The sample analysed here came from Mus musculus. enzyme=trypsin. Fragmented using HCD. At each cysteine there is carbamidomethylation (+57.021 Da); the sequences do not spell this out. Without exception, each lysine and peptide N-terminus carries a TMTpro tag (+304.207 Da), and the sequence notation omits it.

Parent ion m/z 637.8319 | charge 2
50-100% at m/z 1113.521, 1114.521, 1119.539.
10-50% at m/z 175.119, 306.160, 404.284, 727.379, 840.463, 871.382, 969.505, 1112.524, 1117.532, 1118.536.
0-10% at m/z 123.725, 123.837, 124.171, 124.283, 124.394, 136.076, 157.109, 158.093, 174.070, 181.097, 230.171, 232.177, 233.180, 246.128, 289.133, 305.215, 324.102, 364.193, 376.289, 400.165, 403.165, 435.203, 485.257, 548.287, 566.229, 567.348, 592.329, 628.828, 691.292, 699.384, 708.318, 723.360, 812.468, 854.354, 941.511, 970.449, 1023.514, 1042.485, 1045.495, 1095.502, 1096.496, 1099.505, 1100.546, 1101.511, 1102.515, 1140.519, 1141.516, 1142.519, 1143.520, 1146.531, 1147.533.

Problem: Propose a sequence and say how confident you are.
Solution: VYCLEMR
Probability correct: 0.99

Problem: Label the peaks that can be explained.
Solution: {"136.076": "imm(Y)", "157.109": "y1-H2O", "158.093": "y1-NH3", "175.119": "y1", "289.133": "y2-NH3", "305.215": "intact tag", "306.160": "y2", "376.289": "a1", "403.165": "internal-CLE", "404.284": "b1", "435.203": "y3", "548.287": "y4", "566.229": "internal-YCLE", "567.348": "b2", "628.828": "precursor-H2O++", "691.292": "y5-NH3", "699.384": "a3", "708.318": "y5", "727.379": "b3", "812.468": "a4", "840.463": "b4", "854.354": "y6-NH3", "871.382": "y6", "941.511": "a5", "969.505": "b5", "1100.546": "b6"}

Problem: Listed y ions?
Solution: y1, y2, y3, y4, y5 and y6.

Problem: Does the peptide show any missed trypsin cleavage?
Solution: No.

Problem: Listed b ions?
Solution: b1, b2, b3, b4, b5 and b6.